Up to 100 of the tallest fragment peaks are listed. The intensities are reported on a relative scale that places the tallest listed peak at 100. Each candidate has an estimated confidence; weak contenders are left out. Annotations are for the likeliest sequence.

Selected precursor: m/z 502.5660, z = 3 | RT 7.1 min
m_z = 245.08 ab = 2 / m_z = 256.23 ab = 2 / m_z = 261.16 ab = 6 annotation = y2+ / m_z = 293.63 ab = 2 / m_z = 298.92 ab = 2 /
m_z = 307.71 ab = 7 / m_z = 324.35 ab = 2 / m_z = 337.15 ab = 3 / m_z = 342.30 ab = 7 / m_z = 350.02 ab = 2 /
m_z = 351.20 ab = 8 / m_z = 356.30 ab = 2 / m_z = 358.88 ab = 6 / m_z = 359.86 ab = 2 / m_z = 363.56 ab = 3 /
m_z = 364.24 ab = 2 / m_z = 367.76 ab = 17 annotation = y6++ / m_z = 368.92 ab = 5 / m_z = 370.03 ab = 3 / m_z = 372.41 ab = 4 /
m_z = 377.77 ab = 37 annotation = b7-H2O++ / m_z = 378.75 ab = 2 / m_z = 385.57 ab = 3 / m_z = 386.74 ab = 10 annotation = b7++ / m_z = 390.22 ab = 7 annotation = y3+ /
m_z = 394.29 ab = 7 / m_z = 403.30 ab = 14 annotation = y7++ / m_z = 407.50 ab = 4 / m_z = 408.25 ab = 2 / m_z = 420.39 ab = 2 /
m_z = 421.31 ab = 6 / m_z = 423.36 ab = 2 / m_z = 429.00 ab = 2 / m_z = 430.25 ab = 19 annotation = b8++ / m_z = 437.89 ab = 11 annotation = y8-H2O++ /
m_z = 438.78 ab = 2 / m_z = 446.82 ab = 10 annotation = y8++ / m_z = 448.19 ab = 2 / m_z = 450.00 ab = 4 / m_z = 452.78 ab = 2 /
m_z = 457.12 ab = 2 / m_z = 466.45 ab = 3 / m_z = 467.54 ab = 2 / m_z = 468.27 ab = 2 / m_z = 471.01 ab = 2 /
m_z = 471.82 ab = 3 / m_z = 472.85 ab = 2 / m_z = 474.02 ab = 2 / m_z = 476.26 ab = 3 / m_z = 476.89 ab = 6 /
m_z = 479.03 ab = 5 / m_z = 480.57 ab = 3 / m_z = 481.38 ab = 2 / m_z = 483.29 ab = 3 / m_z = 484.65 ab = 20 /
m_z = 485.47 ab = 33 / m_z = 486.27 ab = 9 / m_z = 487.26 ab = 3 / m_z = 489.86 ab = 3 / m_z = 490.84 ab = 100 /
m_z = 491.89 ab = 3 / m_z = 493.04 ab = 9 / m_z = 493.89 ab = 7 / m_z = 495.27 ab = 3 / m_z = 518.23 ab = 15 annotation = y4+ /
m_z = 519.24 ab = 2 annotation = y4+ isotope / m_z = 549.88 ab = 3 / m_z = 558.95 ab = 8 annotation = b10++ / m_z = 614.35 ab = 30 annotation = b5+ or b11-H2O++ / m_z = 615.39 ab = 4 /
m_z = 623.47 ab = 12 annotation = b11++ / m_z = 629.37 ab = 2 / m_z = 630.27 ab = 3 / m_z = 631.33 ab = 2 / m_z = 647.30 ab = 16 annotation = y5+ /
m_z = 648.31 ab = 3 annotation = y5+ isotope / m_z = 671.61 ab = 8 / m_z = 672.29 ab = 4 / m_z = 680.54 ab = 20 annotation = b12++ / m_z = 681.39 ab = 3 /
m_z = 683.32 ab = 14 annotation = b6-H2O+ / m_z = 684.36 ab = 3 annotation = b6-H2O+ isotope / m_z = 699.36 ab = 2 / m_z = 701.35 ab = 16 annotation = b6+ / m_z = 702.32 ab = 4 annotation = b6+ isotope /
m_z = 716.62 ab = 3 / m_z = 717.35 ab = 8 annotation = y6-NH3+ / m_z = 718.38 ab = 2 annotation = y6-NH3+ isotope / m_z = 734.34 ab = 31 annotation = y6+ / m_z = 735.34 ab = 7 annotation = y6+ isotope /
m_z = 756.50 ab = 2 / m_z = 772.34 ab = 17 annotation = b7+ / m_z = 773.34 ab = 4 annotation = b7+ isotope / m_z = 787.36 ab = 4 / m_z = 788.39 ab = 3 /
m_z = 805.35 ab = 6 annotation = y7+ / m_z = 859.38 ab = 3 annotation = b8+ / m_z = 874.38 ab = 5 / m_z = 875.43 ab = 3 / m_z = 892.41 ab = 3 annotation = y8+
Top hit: RVNDESASEQENK - firm
Calculated mass: 1504.6754 Da
Share of listed intensity explained: 48%
Bonds covered: 8 of 12
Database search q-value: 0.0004
From protein: UDP-N-acetylglucosamine 1-carboxyvinyltransferase 1 (murAA, P70965)
Protein's organism: Bacillus subtilis
Precursor neutral mass: 1504.676 Da
Order not fixed by the main ion series: R1-E5

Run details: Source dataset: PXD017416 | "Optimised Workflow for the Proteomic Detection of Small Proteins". The specimen is from Bacillus subtilis subsp. subtilis str. 168. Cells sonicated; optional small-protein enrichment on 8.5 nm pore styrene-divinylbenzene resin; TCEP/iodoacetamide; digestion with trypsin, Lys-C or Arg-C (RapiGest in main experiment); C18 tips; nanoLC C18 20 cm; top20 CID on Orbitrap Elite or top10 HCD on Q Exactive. Sample details: strain: 168 trp+; material: cells (intracellular proteins); extract: Lys-C digest; method: LTQ Orbitrap Elite, CID. Protein digestion was performed with trypsin. Tandem mass spectra were obtained by CID. Fragments were measured at unit resolution, so match them within 0.5 m/z.